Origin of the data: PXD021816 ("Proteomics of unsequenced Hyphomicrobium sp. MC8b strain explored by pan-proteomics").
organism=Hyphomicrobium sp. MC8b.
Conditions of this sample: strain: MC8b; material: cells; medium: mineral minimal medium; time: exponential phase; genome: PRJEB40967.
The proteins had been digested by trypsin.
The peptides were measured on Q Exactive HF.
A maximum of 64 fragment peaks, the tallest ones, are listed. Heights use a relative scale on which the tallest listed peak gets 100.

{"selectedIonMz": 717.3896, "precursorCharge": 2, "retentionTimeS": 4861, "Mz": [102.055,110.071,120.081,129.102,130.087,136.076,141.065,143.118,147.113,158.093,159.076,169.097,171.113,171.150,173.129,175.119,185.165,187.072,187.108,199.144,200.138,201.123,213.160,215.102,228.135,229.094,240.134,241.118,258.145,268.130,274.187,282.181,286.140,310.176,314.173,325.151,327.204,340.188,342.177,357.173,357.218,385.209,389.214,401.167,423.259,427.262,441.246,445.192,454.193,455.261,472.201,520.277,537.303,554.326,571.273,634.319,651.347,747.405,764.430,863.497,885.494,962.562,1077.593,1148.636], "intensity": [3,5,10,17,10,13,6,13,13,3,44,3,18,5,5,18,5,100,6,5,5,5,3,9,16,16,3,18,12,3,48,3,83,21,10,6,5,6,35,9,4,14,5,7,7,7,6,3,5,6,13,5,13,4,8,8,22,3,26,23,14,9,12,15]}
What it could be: {"DAVADVVLNNLYK": 0.90}
Elemental formula: C64H104N16O21 | Mass error: +5.9 ppm | Bond coverage: 11 of 12
Assigned peaks: 147.113 y1, 310.176 y2, 423.259 y3, 537.303 y4, 651.347 y5, 764.430 y6, 863.497 y7, 962.562 y8, 1077.593 y9, 1148.636 y10, 187.072 b2, 286.140 b3, 357.173 b4, 472.201 b5, 571.273 b6, 129.102 y1-H2O, 130.087 y1-NH3, 520.277 y4-NH3, 634.319 y5-NH3, 747.405 y6-NH3, 268.130 b3-H2O, 454.193 b5-H2O, 159.076 a2, 258.145 a3, 143.118 int. AV-CO, 171.113 int. AV, 171.150 int. VV-CO, 185.165 int. VL-CO, 187.108 int. DV-CO, 199.144 int. VV, 200.138 int. LN-CO, 213.160 int. VL, 215.102 int. DV, 228.135 int. LN, 229.094 int. NN, 314.173 int. DVV, 327.204 int. VLN, 342.177 int. LNN, 385.209 int. VADV, 441.246 int. VLNN, 455.261 int. LNNL, 136.076 immonium Y